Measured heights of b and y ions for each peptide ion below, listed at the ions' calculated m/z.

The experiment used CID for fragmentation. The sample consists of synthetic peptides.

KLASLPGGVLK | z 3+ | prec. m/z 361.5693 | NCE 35
285.68|100 <y_6++>,
513.34|63 <b_5>,
570.36|35 <y_6>,
400.26|14 <b_4>,
473.31|10 <y_5>,
200.63|6 <b_4++>,
305.70|4 <b_6++>,
257.17|3 <b_5++>,
416.29|3 <y_4>,
334.21|2 <b_7++>,
477.80|2 <y_10++>,
147.11|1 <y_1>,
342.23|1 <y_7++>

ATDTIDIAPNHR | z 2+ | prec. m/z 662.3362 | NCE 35
594.31|100 <y_5>,
523.27|98 <y_4>,
822.42|78 <y_7>,
707.39|45 <y_6>,
617.28|29 <b_6>,
389.17|19 <b_4>,
730.36|18 <b_7>,
801.40|18 <b_8>,
502.25|17 <b_5>,
935.51|16 <y_8>,
518.78|15 <y_9++>,
468.26|14 <y_8++>,
576.29|9 <y_10++>,
626.82|9 <y_11++>,
1149.55|8 <b_11>,
312.18|5 <y_2>,
575.28|4 <b_11++>,
411.71|3 <y_7++>,
288.12|2 <b_3>,
354.20|2 <y_6++>,
426.22|2 <y_3>,
1036.55|2 <y_9>

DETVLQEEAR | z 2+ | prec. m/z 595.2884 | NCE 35
745.38|100 <y_6>,
632.30|49 <y_5>,
558.28|27 <b_5>,
945.50|27 <y_8>,
504.24|25 <y_4>,
445.19|23 <b_4>,
844.45|20 <y_7>,
473.25|18 <y_8++>,
346.12|15 <b_3>,
245.08|12 <b_2>,
686.34|12 <b_6>,
246.16|9 <y_2>,
375.20|9 <y_3>,
815.38|7 <b_7>,
944.42|7 <b_8>,
1015.46|7 <b_9>,
175.12|1 <y_1>,
373.20|1 <y_6++>

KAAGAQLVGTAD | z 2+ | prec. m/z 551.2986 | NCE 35
739.45|100 <b_8>,
484.78|87 <b_11++>,
897.52|55 <b_10>,
363.15|38 <y_4>,
462.22|38 <y_5>,
449.26|36 <b_10++>,
640.38|30 <b_7>,
399.24|24 <b_5>,
527.29|21 <b_6>,
205.08|17 <y_2>,
703.36|16 <y_7>,
575.30|13 <y_6>,
796.47|12 <b_9>,
902.46|8 <y_10>,
306.13|5 <y_3>,
200.14|4 <b_2>,
271.18|4 <b_3>,
831.42|4 <y_9>,
968.55|4 <b_11>,
328.20|3 <b_4>,
398.74|3 <b_9++>,
774.40|3 <y_8>,
320.69|2 <b_7++>,
370.23|2 <b_8++>,
973.49|2 <y_11>

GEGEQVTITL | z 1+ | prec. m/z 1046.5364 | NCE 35
814.39|100 <b_8>,
915.44|31 <b_9>,
600.26|16 <b_6>,
701.31|16 <b_7>,
501.19|4 <b_5>,
373.14|1 <b_4>,
674.41|1 <y_6>

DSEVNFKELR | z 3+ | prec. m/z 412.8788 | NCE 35
517.79|100 <y_8++>,
453.26|90 <y_7++>,
403.73|13 <y_6++>,
203.07|9 <b_2>,
175.12|8 <y_1>,
346.71|4 <y_5++>,
561.30|4 <y_9++>,
288.20|3 <y_2>,
332.11|2 <b_3>,
417.25|2 <y_3>

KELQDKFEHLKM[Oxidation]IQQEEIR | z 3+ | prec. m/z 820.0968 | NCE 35
802.41|100 <y_6>,
922.99|75 <y_14++>,
634.84|63 <b_10++>,
698.88|63 <b_11++>,
1165.59|63 <y_18++>,
772.40|50 <b_12++>,
915.49|50 <y_7>,
1062.52|50 <y_8>,
1086.04|50 <b_17++>,
1101.07|50 <y_17++>,
288.20|38 <y_2>,
614.31|38 <b_5>,
720.89|38 <y_11++>,
980.50|38 <y_15++>,
595.81|25 <y_9++>,
674.35|25 <y_5>,
785.41|25 <y_12++>,
1018.52|25 <b_8>,
1021.52|25 <b_16++>,
1044.53|25 <y_16++>,
1142.59|25 <b_18++>,
1268.66|25 <b_10>,
742.41|12 <b_6>,
858.94|12 <y_13++>,
1155.58|12 <b_9>,
1190.62|12 <y_9>

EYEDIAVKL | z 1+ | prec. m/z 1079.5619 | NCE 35
820.37|100 <b_7>,
721.30|95 <b_6>,
543.39|24 <y_5>,
430.30|23 <y_4>,
537.18|20 <b_4>,
650.27|20 <b_5>,
658.41|17 <y_6>,
950.52|13 <y_8>,
948.47|10 <b_8>,
359.27|6 <y_3>,
422.16|6 <b_3>,
787.46|6 <y_7>

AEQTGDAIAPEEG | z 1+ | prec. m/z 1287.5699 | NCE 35
857.40|100 <b_9>,
786.36|26 <b_8>,
1212.54|22 <b_12>,
502.21|10 <y_5>,
673.28|6 <b_7>,
431.18|5 <y_4>,
858.38|5 <y_9>,
1083.50|5 <b_11>,
602.24|2 <b_6>,
615.30|2 <y_6>,
686.34|2 <y_7>,
959.43|2 <y_10>,
1087.49|2 <y_11>,
954.45|1 <b_10>

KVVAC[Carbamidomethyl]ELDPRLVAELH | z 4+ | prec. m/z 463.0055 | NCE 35
467.78|100 <y_8++>,
525.29|56 <y_9++>,
581.83|35 <y_10++>,
646.35|28 <y_11++>,
400.72|21 <b_7++>,
687.35|21 <b_6>,
327.24|16 <b_3>,
398.20|15 <y_3>,
344.18|11 <b_6++>,
558.31|10 <b_5>,
388.22|9 <y_10+++>,
279.66|6 <b_5++>,
641.35|6 <b_11++>,
156.08|4 <y_1>,
312.19|4 <y_8+++>,
484.61|4 <b_13+++>,
508.26|4 <y_13+++>,
269.16|3 <y_2>,
431.24|3 <y_11+++>,
199.61|2 <y_3++>,
228.17|2 <b_2>,
350.53|2 <y_9+++>,
427.90|2 <b_11+++>,
541.28|2 <y_14+++>,
574.31|2 <y_15+++>,
584.81|2 <b_10++>,
690.89|2 <b_12++>,
284.66|1 <y_5++>,
390.21|1 <b_10+++>,
419.25|1 <y_7++>,
568.31|1 <y_5>